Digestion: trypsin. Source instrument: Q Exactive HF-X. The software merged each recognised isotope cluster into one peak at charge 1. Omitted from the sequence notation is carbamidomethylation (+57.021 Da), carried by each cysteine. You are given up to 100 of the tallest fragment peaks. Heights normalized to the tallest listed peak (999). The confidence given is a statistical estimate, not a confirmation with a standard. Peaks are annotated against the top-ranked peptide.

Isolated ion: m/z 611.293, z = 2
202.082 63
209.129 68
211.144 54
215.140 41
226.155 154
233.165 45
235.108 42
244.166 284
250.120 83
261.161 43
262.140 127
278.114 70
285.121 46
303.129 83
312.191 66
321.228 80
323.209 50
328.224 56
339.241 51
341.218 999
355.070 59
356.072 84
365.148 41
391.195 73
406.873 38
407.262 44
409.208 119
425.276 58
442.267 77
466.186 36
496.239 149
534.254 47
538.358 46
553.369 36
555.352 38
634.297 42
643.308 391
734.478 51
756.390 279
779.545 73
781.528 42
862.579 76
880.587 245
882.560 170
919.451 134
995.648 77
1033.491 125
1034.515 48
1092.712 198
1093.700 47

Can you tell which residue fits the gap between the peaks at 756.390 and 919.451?
The separation is 163.061, consistent with tyrosine (Y) at residue mass 163.063.

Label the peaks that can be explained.
262.140 is y2 +DK; 409.208 is y3 +F; 496.239 is y4 +S; 643.308 is y5 +F; 756.390 is y6 +I; 919.451 is y7 +Y; 1033.491 is y8 +N; 303.129 is b3 +TSN; 466.186 is b4 +Y; 391.195 is y3-H2O; 285.121 is b3-H2O; 365.148 is int(SNY)

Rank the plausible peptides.
TSNYIFSFDK
Estimated probability: 0.99

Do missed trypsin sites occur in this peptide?
No missed sites.

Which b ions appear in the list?
b3 and b4.

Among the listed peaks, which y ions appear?
y2, y3, y4, y5, y6, y7 and y8.

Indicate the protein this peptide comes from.
Arginine--tRNA ligase (argS, B1XPX8, Picosynechococcus sp.), residues 447 to 456.